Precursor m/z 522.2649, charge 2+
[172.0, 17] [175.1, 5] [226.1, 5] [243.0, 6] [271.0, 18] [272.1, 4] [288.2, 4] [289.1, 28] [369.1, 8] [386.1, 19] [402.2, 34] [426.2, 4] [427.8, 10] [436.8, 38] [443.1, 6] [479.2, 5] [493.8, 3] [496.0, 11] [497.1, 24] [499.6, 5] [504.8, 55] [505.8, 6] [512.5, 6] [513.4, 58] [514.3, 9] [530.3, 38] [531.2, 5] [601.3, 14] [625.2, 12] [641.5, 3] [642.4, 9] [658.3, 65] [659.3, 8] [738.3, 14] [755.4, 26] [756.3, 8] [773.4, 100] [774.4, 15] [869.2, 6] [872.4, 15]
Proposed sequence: GNVDGAQINR
Posterior probability: 99%
Mods: none
Formula: C41H70N16O16
Calculated mass: 1042.5156 Da
Precursor mass error: -0.3 ppm
Bonds covered: 9 of 9
Residues whose order the peaks leave open: none
Fragment assignments: 172.0 (b2); 175.1 (y1); 243.0 (a3); 271.0 (b3); 289.1 (y2); 369.1 (b4-NH3); 386.1 (b4); 402.2 (y3); 426.2 (b5-NH3); 427.8 (y8-H2O 2+); 436.8 (y8 2+); 443.1 (b5); 493.8 (y9 2+); 497.1 (b6-NH3); 513.4 (p-H2O 2+); 530.3 (y4); 531.2 (y4 iso1); 601.3 (y5); 625.2 (b7-NH3); 642.4 (b7); 658.3 (y6); 659.3 (y6 iso1); 738.3 (b8-NH3); 755.4 (b8); 773.4 (y7); 774.4 (y7 iso1); 872.4 (y8)

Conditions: Cleavage enzyme: trypsin. Tandem mass spectra were obtained on LTQ Orbitrap Velos by means of CID fragmentation. MS2 resolution: low (0.5 m/z tolerance).